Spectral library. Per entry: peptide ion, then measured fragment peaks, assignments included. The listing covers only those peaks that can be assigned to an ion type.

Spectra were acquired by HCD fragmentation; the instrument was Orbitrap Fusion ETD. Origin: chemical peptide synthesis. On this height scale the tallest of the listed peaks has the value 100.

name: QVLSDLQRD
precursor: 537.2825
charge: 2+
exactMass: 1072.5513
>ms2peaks
m/z=101.071 y=6 ion=a1
m/z=173.128 y=5 ion=internal LS-CO
m/z=183.112 y=14 ion=internal LS-H2O
m/z=200.139 y=30 ion=a2
m/z=201.123 y=6 ion=internal LS
m/z=203.067 y=1 ion=internal SD
m/z=210.123 y=14 ion=b2-H2O
m/z=211.108 y=2 ion=b2-NH3
m/z=228.134 y=14 ion=b2
m/z=290.146 y=6 ion=y2
m/z=316.151 y=4 ion=internal LSD
m/z=323.210 y=4 ion=b3-H2O
m/z=324.192 y=10 ion=b3-NH3
m/z=341.217 y=2 ion=b3
m/z=418.205 y=10 ion=y3
m/z=423.717 y=4 ion=y7(2+)
m/z=461.756 y=2 ion=b8-H2O(2+)
m/z=525.265 y=8 ion=b5-H2O
m/z=528.277 y=100 ion=p-H2O(2+)
m/z=531.289 y=25 ion=y4
m/z=646.316 y=23 ion=y5
m/z=715.332 y=4 ion=y6-H2O
m/z=733.346 y=66 ion=y6
m/z=846.429 y=78 ion=y7
m/z=945.494 y=6 ion=y8
Reliability: confident

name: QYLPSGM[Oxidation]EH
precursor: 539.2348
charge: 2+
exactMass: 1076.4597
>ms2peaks
m/z=102.055 y=3 ion=imm(E)
m/z=110.071 y=19 ion=imm(H)
m/z=136.075 y=13 ion=imm(Y)
m/z=156.076 y=13 ion=y1
m/z=264.134 y=29 ion=a2
m/z=274.117 y=18 ion=b2-H2O
m/z=292.130 y=27 ion=b2
m/z=305.136 y=4 ion=y6-CH4SO(2+)
m/z=337.133 y=49 ion=y6(2+)
m/z=387.203 y=16 ion=b3-H2O
m/z=405.214 y=23 ion=b3
m/z=489.174 y=5 ion=y4
m/z=518.191 y=10 ion=internal PSGM[Oxidation]E
m/z=530.228 y=59 ion=p-H2O(2+)
m/z=576.207 y=13 ion=y5
m/z=609.262 y=27 ion=y6-CH4SO
m/z=673.259 y=100 ion=y6
m/z=722.349 y=5 ion=y7-CH4SO
m/z=786.346 y=24 ion=y7
m/z=949.421 y=4 ion=y8
Reliability: confident

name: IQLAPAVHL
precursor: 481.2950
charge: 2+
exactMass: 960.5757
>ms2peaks
m/z=110.071 y=37 ion=imm(H)
m/z=157.133 y=7 ion=internal LA-CO
m/z=169.096 y=5 ion=internal AP
m/z=185.128 y=6 ion=internal LA
m/z=214.154 y=12 ion=a2
m/z=225.123 y=28 ion=b2-NH3
m/z=237.132 y=3 ion=internal VH
m/z=240.133 y=2 ion=internal APA
m/z=242.149 y=100 ion=b2
m/z=251.149 y=11 ion=y2-H2O
m/z=268.165 y=10 ion=internal PAV
m/z=268.663 y=22 ion=y5(2+)
m/z=269.160 y=81 ion=y2
m/z=304.180 y=3 ion=y6(2+)
m/z=308.170 y=2 ion=internal AVH
m/z=313.188 y=8 ion=internal QLA
m/z=339.201 y=2 ion=internal APAV
m/z=353.216 y=6 ion=internal LAPA
m/z=355.234 y=21 ion=b3
m/z=368.230 y=15 ion=y3
m/z=405.223 y=14 ion=internal PAVH
m/z=415.746 y=32 ion=b8(2+)
m/z=424.750 y=5 ion=y8(2+)
m/z=426.271 y=3 ion=b4
m/z=439.265 y=6 ion=y4
m/z=536.318 y=96 ion=y5
m/z=607.355 y=46 ion=y6
m/z=720.438 y=71 ion=y7
m/z=830.484 y=2 ion=b8
m/z=831.470 y=20 ion=y8-NH3
m/z=832.463 y=2 ion=y8-NH3+i
Reliability: confident

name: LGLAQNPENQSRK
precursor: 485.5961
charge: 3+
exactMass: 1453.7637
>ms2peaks
m/z=101.071 y=4 ion=imm(Q)
m/z=129.102 y=16 ion=y1-H2O
m/z=130.086 y=3 ion=y1-NH3
m/z=143.118 y=17 ion=a2
m/z=147.112 y=15 ion=y1
m/z=157.133 y=4 ion=internal LA-CO
m/z=171.113 y=27 ion=b2
m/z=185.127 y=4 ion=internal LA
m/z=200.102 y=16 ion=internal AQ
m/z=227.102 y=3 ion=internal PE
m/z=242.152 y=8 ion=internal GLA
m/z=243.109 y=10 ion=internal QN
m/z=284.196 y=5 ion=b3
m/z=313.187 y=5 ion=internal LAQ
m/z=314.146 y=8 ion=internal AQN
m/z=429.725 y=29 ion=y7(2+)
m/z=518.308 y=5 ion=y4
m/z=541.772 y=11 ion=y9-H2O(2+)
m/z=542.263 y=30 ion=y9-NH3(2+)
m/z=550.778 y=20 ion=y9(2+)
m/z=577.787 y=3 ion=y10-NH3(2+)
m/z=578.283 y=4 ion=y10-NH3(2+)+i
m/z=586.291 y=89 ion=y10(2+)
m/z=632.343 y=18 ion=y5
m/z=634.319 y=3 ion=y11-NH3(2+)
m/z=642.837 y=22 ion=y11(2+)
m/z=662.835 y=12 ion=y12-NH3(2+)
m/z=671.346 y=100 ion=y12(2+)
m/z=761.381 y=5 ion=y6
m/z=841.409 y=3 ion=y7-NH3
m/z=858.443 y=62 ion=y7
m/z=955.451 y=4 ion=y8-NH3
m/z=972.486 y=26 ion=y8
Reliability: confident